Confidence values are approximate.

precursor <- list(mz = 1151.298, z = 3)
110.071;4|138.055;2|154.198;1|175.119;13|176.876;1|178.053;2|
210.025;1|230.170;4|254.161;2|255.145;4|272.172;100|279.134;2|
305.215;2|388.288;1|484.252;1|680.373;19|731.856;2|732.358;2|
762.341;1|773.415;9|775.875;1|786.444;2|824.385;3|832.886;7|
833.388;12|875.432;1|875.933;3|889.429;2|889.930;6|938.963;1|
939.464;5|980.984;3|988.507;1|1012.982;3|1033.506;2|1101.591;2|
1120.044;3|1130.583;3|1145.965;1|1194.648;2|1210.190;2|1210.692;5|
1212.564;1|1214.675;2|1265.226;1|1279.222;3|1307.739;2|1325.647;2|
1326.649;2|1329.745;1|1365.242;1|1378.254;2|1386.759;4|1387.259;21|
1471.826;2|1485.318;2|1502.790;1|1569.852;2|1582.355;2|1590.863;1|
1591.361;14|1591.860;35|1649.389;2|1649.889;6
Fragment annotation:
175.12	y1 +R
272.17	y2 +P
484.25	y4 +PD
680.37	y6 +PV
1033.51	y9 +HTD
773.42	b7
988.51	b9 +QS
1101.59	b10 +I
1214.68	b11 +L
1210.19	b20^2
1386.76	b23^2 +HTD
1590.86	b27^2
254.16	y2-18
255.15	y2-17
1378.25	b23-17^2
1582.36	b27-17^2
786.44	internal K[TMTpro]HTD
110.07	imm. H
305.22	cleaved tag
Interpretation: STTLRVDQSILTGESVSVIK[TMTpro]HTDPVPDPR - 90%
Modified residues: a TMTpro tag on K20; Monoisotopic mass: 3450.8643 Da; Intensity explained: 49%; Backbone bonds with an ion: 9 of 28; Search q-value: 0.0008; Order not fixed by the main ion series: S1-D7, Q8-S9, T12-K20, H21-D23, P24-V25, P26-D27

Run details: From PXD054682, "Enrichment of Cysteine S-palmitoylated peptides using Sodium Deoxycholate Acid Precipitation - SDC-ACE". Species listed for the study: Acyrthosiphon pisum and Mus musculus. Sample conditions: material: tissue membrane protein fraction (pooled TMT mix of six tissues); tmt channels: kidney, heart, brain, liver, brown adipose tissue, white adipose tissue (2 replicates each), tissue mixture; extract: SDC-ACE enriched de-palmitoylated peptides; method: TMTpro labelling, high pH RP fractionation, Orbitrap Exploris 480, HCD; fraction: high pH fraction 04. Protease for the digest: trypsin. Ions fragmented via HCD.